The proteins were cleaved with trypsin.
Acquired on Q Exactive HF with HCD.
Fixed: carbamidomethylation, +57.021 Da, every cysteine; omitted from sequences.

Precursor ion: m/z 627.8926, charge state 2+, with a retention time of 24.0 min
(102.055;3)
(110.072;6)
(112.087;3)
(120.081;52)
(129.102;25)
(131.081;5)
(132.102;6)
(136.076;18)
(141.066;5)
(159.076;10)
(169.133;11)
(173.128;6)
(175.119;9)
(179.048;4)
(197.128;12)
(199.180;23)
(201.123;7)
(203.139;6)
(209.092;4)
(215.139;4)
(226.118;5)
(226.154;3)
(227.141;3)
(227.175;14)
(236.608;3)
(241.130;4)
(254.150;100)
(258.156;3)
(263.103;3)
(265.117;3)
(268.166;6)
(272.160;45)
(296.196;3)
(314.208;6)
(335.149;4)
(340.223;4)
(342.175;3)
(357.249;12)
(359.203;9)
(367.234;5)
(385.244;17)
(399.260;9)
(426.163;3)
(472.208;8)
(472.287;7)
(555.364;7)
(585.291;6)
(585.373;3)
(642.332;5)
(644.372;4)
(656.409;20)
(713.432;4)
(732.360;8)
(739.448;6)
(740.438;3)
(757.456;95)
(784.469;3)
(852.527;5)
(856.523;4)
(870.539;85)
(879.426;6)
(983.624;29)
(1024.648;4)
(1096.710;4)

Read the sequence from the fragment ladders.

Precursor m/z 627.8926 at 2+ works out to 1253.771 Da neutral mass.

y ladder, starting at 19.018 for water plus a proton, read from the C-terminus:
y1 132.102: +113.084 = L/I
y2 203.139: +71.037 = A
y4 399.260: +196.121 = tentatively P + V, order unknown
y5 555.364: +156.104 = R
y6 656.409: +101.045 = T
y7 757.456: +101.047 = T
y8 870.539: +113.083 = L/I
y9 983.624: +113.085 = L/I
y10 1096.710: +113.086 = L/I
Step from the final y ion to the whole peptide (MH+): 158.07 = tentatively A + S, or G + T, order unknown

From a start of one proton (1.007), the b ions read from the N-terminal end:
b2 159.076: +158.069 = tentatively A + S, or G + T, order unknown
b3 272.160: +113.084 = L/I
b4 385.244: +113.084 = L/I
b? 856.523: +471.279 = an unresolved gap

From these steps alone: [158.069 Da]LLLTTR[196.121 Da]AL. Read L as L or I.

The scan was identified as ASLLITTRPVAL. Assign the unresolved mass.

- AS: calculated 158.069, observed 158.069
- PV: calculated 196.121, observed 196.121
Calculated mass 1253.771 Da; observed 1253.771 Da.

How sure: near certain
Fragment matches: 112.087 is immonium R-NH3, 131.081 is a2+, 132.102 is y1+, 141.066 is b2-H2O+, 159.076 is b2+, 169.133 is internal-PV-CO, 173.128 is internal-SL-CO, 197.128 is internal-PV, 199.180 is internal-LL-CO, 201.123 is internal-SL, 203.139 is y2+, 215.139 is internal-IT, 227.175 is internal-LL, 254.150 is b3-H2O+, 258.156 is internal-TR, 268.166 is internal-PVA, 272.160 is b3+, 296.196 is internal-SLL-H2O, 314.208 is internal-SLL, 357.249 is a4+, 359.203 is internal-TTR, 367.234 is b4-H2O+, 385.244 is b4+, 399.260 is y4+, 472.287 is internal-ITTR, 555.364 is y5+, 656.409 is y6+, 739.448 is y7-H2O+, 757.456 is y7+, 852.527 is y8-H2O+, 856.523 is b8+, 870.539 is y8+, 983.624 is y9+, 1096.710 is y10+